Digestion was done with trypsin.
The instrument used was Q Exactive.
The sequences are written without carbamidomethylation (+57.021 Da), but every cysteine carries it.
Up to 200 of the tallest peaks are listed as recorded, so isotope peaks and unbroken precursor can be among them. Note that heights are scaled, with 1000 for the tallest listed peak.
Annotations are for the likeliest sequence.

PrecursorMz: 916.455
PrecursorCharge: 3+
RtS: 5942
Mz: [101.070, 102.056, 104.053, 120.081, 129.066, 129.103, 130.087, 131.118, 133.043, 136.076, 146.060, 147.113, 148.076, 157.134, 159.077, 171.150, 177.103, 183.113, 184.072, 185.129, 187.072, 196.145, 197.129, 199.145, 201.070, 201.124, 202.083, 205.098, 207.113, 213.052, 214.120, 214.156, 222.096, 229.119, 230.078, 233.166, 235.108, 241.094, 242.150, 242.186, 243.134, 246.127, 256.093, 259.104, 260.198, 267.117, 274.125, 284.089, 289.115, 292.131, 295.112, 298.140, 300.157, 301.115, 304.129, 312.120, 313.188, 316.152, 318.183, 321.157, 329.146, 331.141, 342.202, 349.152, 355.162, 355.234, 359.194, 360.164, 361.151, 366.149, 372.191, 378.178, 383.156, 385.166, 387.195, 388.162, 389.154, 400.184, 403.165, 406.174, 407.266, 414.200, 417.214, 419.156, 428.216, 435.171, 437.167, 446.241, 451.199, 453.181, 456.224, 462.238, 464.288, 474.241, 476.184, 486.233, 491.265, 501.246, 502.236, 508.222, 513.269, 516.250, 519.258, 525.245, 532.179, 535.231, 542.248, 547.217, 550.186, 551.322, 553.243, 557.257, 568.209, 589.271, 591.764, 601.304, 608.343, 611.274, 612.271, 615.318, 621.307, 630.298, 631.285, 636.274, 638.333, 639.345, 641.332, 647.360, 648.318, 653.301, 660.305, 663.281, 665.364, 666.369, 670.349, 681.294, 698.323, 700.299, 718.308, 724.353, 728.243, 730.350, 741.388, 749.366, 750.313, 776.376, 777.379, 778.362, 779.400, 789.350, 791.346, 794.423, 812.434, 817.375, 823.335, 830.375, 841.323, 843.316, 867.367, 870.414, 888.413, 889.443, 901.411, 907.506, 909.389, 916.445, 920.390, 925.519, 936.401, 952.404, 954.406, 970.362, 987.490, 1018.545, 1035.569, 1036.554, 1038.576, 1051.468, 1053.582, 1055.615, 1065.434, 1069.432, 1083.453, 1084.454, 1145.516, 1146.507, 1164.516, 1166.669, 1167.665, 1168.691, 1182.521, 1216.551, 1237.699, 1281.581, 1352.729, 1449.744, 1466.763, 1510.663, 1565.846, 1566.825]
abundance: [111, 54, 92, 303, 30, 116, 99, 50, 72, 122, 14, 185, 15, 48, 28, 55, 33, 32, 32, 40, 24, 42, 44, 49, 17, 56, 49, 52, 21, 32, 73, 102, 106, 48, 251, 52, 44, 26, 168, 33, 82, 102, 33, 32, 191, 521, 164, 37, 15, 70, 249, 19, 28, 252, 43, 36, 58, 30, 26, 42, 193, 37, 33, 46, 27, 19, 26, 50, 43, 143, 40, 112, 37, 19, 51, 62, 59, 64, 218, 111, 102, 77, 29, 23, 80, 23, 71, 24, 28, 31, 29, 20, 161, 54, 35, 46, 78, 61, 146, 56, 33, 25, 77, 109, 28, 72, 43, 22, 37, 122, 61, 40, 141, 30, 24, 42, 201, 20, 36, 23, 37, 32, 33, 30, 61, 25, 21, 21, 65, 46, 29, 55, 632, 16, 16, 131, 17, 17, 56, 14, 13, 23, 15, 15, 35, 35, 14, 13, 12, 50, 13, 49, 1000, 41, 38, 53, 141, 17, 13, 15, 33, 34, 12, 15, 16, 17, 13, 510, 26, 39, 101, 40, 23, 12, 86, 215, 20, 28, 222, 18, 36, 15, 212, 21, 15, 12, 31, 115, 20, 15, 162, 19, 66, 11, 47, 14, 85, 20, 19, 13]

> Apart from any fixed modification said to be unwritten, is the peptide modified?
No modification to report.

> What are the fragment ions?
  102.056 Imm-E
  104.053 Imm-M
  120.081 Imm-F
  129.103 y1-H2O
  130.087 y1-NH3
  133.043 Imm-C(cam)
  136.076 Imm-Y
  147.113 y1
  157.134 internal-AL-CO
  159.077 internal-AS
  171.150 internal-VV-CO
  177.103 internal-FG-CO
  184.072 internal-GGS-H2O
  185.129 internal-AL
  187.072 internal-DA
  199.145 internal-VV
  201.124 internal-DI-CO
  202.083 internal-GGS
  205.098 internal-FG
  207.113 internal-YA-CO
  214.120 internal-VN
  214.156 internal-LQ-CO
  229.119 internal-DI
  230.078 internal-ND
  235.108 internal-YA
  242.150 internal-LQ
  242.186 y2-H2O
  243.134 internal-LE
  246.127 internal-IC-CO
  259.104 internal-GGSG
  260.198 y2
  267.117 a2
  274.125 internal-IC
  292.131 internal-SGF
  295.112 b2
  298.140 internal-SDI-H2O
  300.157 internal-DAL
  301.115 internal-NDA
  313.188 internal-VVN
  316.152 internal-SDI
  318.183 internal-IFG
  329.146 internal-VND
  342.202 internal-LEV
  349.152 internal-FGGS
  355.234 internal-LQI
  366.149 b3
  389.154 internal-DIC
  400.184 internal-VNDA
  403.165 internal-CLE
  407.266 y3
  414.200 internal-NDAL
  428.216 internal-VVND
  435.171 b4-H2O
  437.167 internal-YASD
  446.241 internal-QIFG
  453.181 b4
  464.288 y4
  476.184 internal-SDIC
  502.236 internal-DICL
  516.250 internal-ICLE
  551.322 y5
  568.209 b5
  608.343 y6
  647.360 y7-H2O
  653.301 a6
  663.281 b6-H2O
  665.364 y7
  666.369 y7 M+1
  681.294 b6
  794.423 y8-H2O
  812.434 y8
  841.323 b7
  907.506 y9-H2O
  925.519 y9
  936.401 b8-H2O
  954.406 b8
  1035.569 y10-H2O
  1036.554 y10-NH3
  1053.582 y10
  1065.434 b9-H2O
  1083.453 b9
  1084.454 b9 M+1
  1164.516 b10-H2O
  1166.669 y11
  1167.665 y11 M+1
  1182.521 b10
  1237.699 y12
  1281.581 b11
  1352.729 y13
  1449.744 y14-NH3
  1466.763 y14
  1510.663 b13
  1565.846 y15

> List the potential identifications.
MYASDICLEVVNDALQIFGGSGFLK
Confidence in the match: 99%
Alternatives: nothing close

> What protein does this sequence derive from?
Cyclohex-1-ene-1-carbonyl-CoA dehydrogenase (FUT82_13575, A0A0B7GZ80, Treponema phagedenis), residues 321 to 345.

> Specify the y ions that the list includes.
y1, y2, y3, y4, y5, y6, y7, y8, y9, y10, y11, y12, y13, y14 and y15.

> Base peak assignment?
The annotation at m/z 812.434 is y8, which stands for the last 8 residues (FGGSGFLK), charge 1+.

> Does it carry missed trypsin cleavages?
Zero missed sites.